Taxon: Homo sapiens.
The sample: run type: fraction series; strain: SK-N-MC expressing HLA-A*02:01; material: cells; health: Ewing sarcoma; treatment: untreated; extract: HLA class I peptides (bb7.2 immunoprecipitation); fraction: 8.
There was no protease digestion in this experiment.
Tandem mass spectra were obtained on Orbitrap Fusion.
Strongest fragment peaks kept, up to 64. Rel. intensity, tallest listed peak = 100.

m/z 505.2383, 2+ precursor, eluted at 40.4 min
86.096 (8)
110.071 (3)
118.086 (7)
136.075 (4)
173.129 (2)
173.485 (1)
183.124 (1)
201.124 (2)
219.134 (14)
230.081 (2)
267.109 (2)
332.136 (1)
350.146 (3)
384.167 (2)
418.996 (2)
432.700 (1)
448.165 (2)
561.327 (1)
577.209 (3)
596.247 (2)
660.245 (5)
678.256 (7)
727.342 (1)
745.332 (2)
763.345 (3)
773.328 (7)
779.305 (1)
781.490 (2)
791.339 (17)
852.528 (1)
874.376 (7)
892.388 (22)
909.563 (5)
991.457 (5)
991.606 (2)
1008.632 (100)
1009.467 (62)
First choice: YM(+15.99)HETITV (almost certain, 99%)
PTMs: oxidation on M2
Monoisotopic mass: 1008.4586 Da
Bonds covered: 5 of 7
Protein: Protein lin-7 homolog A (LIN7A, O14910)
Protein positions: 71-78
Organism: Homo sapiens
Order not fixed by the main ion series: Y1-H3
Ion assignments:
* 118.086 = y1
* 219.134 = y2
* 448.165 = b3
* 577.209 = b4
* 678.256 = b5
* 791.339 = b6
* 892.388 = b7
* 201.124 = y2-H2O
* 384.167 = b3-CH4SO
* 660.245 = b5-H2O
* 727.342 = b6-CH4SO
* 773.328 = b6-H2O
* 874.376 = b7-H2O
* 763.345 = a6
* 1009.467 = parent
* 86.096 = Imm-L/I
* 110.071 = Imm-H
* 136.075 = Imm-Y